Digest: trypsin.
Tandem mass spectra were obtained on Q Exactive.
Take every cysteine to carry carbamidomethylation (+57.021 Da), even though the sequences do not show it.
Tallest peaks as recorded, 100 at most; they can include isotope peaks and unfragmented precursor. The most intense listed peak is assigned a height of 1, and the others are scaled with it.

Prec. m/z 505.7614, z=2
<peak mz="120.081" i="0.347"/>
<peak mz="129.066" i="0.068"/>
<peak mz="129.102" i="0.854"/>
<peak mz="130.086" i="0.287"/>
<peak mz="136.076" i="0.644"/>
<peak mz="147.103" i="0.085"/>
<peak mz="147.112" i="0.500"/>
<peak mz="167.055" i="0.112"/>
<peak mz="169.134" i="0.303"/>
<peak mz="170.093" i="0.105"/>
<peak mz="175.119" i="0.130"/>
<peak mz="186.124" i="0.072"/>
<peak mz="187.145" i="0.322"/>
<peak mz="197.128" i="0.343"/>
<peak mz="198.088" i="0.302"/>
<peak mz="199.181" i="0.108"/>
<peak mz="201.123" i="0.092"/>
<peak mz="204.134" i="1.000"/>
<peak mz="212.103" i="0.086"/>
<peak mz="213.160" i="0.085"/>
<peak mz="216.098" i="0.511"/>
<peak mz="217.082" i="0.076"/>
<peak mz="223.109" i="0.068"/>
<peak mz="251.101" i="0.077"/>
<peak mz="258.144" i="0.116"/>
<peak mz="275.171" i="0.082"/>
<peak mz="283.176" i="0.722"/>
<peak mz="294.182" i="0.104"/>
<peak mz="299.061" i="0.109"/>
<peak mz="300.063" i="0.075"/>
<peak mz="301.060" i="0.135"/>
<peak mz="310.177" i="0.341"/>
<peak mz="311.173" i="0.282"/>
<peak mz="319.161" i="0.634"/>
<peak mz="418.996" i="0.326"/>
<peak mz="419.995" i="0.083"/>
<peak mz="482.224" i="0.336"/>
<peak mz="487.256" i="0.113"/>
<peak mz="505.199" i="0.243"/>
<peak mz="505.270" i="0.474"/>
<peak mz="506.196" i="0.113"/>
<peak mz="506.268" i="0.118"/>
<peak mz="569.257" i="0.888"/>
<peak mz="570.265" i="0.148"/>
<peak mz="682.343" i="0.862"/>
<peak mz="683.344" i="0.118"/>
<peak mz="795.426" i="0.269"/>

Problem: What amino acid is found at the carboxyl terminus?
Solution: Lysine (K)

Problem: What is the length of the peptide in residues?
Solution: 10 residues in total.

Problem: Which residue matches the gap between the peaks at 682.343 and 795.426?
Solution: The spacing of 113.083 matches leucine or isoleucine (L/I), whose residue mass is 113.084.

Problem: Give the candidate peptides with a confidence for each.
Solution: GGTLISYDGK
Conf.: almost certain, 99%

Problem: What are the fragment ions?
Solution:
* 129.102 = y1-H2O
* 130.086 = y1-NH3
* 136.076 = immonium Y
* 147.112 = y1
* 186.124 = y2-H2O
* 198.088 = b3-H2O
* 201.123 = internal IS
* 204.134 = y2
* 216.098 = b3
* 223.109 = internal SY-CO
* 251.101 = internal SY
* 311.173 = b4-H2O
* 319.161 = y3
* 482.224 = y4
* 569.257 = y5
* 570.265 = y5 M+1
* 682.343 = y6
* 683.344 = y6 M+1
* 795.426 = y7